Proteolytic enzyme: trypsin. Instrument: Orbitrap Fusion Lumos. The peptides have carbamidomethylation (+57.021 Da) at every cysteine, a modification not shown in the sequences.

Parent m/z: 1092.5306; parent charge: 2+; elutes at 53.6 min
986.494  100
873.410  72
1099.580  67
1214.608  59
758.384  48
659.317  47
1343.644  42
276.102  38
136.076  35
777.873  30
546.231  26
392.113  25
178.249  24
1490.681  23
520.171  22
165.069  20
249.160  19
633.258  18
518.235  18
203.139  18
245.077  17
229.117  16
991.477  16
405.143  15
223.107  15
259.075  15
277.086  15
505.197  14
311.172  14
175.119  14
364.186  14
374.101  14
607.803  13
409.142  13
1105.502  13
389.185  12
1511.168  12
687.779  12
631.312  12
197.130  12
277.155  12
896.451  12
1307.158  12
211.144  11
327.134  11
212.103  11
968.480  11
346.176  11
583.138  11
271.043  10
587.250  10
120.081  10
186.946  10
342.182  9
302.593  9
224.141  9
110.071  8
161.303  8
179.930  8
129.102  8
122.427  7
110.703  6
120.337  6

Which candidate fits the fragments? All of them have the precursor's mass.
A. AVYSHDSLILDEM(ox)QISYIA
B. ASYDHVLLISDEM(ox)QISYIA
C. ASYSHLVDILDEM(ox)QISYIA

It's C: ASYSHLVDILDEM(ox)QISYIA.

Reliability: high, 99%
Interpreted peaks:
203.139	y2
546.231	b5
659.317	b6
758.384	b7
873.410	b8
986.494	b9
1099.580	b10
1214.608	b11
607.803	b11++
1343.644	b12
1490.681	b13
968.480	b9-H2O
518.235	a5
229.117	DI internal
245.077	DE internal
249.160	YI-CO internal
259.075	EM(ox)-H2O internal
276.102	M(ox)Q internal
277.086	EM(ox) internal
277.155	YI internal
346.176	ISY-H2O internal
364.186	ISY internal
374.101	DEM(ox)-H2O internal
389.185	M(ox)QI internal
392.113	DEM(ox) internal
405.143	EM(ox)Q internal
505.197	LDEM(ox) internal
520.171	DEM(ox)Q internal
110.071	imm H
136.076	imm Y